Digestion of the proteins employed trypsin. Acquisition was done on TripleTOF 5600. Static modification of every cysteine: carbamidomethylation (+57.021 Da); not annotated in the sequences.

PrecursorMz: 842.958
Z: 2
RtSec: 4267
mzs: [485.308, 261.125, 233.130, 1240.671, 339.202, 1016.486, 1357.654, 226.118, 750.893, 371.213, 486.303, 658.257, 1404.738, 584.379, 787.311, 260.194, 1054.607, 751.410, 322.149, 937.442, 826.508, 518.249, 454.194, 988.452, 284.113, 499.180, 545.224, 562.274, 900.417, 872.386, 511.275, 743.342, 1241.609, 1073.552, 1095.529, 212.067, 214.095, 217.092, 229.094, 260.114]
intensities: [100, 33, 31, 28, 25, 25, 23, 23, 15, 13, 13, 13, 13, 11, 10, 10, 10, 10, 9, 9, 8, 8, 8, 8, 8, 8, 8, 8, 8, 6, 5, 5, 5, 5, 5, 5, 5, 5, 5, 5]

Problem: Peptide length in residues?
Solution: It contains 14 residues.

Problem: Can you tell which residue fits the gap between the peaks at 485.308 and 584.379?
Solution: It works out to 99.071, which fits valine (V) (residue mass 99.068).

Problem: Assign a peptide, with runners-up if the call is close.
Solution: ALPYWNNEIVPQIK (confidence 99%)

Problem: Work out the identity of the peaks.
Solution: 485.308 (y4), 1240.671 (y10), 339.202 (PQI internal), 750.893 (y12++), 584.379 (y5), 260.194 (y2), 1054.607 (y9), 826.508 (y7), 988.452 (b8)

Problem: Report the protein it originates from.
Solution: Phosphoglycerate mutase (LOC110499339, A0A060XVB1), residues 163 to 176.